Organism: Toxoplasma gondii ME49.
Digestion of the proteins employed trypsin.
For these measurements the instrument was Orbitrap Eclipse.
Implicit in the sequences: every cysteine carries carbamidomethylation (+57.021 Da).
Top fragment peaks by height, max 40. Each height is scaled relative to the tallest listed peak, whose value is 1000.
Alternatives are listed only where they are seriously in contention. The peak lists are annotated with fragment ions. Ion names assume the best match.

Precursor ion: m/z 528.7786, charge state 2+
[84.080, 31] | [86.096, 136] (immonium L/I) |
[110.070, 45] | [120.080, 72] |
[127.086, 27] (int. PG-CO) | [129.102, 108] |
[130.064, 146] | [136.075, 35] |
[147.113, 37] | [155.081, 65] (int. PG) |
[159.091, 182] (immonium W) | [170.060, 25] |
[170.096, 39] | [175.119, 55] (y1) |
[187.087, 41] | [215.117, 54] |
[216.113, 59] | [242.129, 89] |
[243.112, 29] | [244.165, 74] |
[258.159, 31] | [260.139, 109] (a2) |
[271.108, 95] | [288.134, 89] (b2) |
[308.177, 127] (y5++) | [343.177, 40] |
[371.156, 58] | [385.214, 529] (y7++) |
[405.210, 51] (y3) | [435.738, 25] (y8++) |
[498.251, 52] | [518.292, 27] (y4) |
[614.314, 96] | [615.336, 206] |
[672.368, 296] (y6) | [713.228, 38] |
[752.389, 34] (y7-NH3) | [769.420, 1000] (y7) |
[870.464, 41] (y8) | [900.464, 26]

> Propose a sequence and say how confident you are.
WTPGPLTER [99%]